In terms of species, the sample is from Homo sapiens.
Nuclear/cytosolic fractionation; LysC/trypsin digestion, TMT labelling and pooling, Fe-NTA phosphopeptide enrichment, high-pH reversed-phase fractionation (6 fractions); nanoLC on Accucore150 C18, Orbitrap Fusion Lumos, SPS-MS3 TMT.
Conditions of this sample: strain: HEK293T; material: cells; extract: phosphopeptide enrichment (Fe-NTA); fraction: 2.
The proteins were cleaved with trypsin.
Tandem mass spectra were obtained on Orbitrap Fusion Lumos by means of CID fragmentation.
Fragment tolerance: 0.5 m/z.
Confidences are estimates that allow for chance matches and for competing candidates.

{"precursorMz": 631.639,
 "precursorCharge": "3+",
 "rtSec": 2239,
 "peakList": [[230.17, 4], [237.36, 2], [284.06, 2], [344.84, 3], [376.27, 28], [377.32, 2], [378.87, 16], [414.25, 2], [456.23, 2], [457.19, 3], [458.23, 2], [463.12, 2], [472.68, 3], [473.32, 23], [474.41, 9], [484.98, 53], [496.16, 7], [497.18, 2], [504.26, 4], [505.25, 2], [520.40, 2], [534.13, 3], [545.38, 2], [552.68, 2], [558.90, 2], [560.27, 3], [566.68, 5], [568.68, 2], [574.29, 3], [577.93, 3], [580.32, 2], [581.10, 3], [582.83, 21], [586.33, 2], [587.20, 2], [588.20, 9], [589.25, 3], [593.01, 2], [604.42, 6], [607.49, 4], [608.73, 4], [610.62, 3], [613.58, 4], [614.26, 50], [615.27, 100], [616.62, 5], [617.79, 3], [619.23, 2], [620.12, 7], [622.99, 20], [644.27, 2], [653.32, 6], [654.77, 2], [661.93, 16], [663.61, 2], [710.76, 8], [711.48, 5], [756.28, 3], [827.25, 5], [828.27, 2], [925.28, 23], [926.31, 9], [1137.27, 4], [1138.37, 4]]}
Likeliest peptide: (tmt)-GGVS(ph)EGEPDPADPK(tmt) (confidence 99%)
Modified residues: a TMT 6/10/11-plex tag on the N-terminus, phosphorylation on S4 and a TMT 6/10/11-plex tag on K14; Chemical formula: C72[13C]8H128N17[15N]2O31P; Calculated mass: 1891.8970 Da; Intensity explained: 43%; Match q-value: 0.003; Protein match: REST corepressor 2 (RCOR2, Q8IZ40); Taxon: Homo sapiens; Order taken from the database: G1-E5, G6-E7, P8-D9, P10-A11
Peak identities: y1 at 376.27 | y1 isotope at 377.32 | y5²⁺ at 378.87 | b7-H3PO4²⁺ at 414.25 | y2 at 473.32 | y2 isotope at 474.41 | y7²⁺ at 484.98 | y9²⁺ at 577.93 | y3 at 588.20 | y3 isotope at 589.25 | b11-H3PO4²⁺ at 604.42 | b11²⁺ at 653.32 | b12-H3PO4²⁺ at 661.93 | b12²⁺ or b13-H3PO4²⁺ at 710.76 | y5 at 756.28 | b7-H3PO4 at 827.25 | b7-H3PO4 isotope at 828.27 | b7 at 925.28 | b7 isotope at 926.31 | b9 at 1137.27